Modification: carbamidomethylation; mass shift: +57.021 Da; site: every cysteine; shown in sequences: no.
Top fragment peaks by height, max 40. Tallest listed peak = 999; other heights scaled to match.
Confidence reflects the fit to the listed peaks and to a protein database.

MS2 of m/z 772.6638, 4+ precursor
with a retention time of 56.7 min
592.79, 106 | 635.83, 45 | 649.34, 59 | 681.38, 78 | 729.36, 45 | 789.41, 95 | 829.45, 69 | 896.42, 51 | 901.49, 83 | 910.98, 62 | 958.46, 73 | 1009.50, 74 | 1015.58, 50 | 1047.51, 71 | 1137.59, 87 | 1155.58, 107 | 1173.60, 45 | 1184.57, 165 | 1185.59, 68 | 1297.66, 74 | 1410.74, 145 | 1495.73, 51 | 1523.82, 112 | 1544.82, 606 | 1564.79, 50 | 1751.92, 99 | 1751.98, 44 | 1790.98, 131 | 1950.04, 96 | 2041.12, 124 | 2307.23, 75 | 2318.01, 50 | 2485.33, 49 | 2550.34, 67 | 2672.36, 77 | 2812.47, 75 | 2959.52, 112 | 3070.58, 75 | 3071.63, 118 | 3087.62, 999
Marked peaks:
p	3087.62
b11	1184.57
b13	1410.74
y15	1790.98
y17	2041.12
b14	1523.82
y26	2959.52
b11^2	592.79
b16	1751.92
y9	1137.59
y25	2812.47
b21	2307.23
y8	1009.50
b12	1297.66
b10	1047.51
b23	2550.34
b12^2	649.34
y7	896.42
y13	1564.79
Peptide matches:
1) KFAQESGLADHIILLDAQKLDENFFPK - secure
Formula: C142H219N35O42; Bond coverage: 13 of 26; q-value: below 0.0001; Measured neutral mass: 3086.626 Da

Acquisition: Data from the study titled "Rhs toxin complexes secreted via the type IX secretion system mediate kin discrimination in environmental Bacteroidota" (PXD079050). The origin of the sample is Chryseobacterium nematophagum. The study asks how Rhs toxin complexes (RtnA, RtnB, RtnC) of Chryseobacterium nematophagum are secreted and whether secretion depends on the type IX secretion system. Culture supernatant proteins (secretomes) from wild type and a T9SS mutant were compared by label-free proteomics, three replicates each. Enzyme used for proteolysis: trypsin. For these measurements the instrument was timsTOF HT.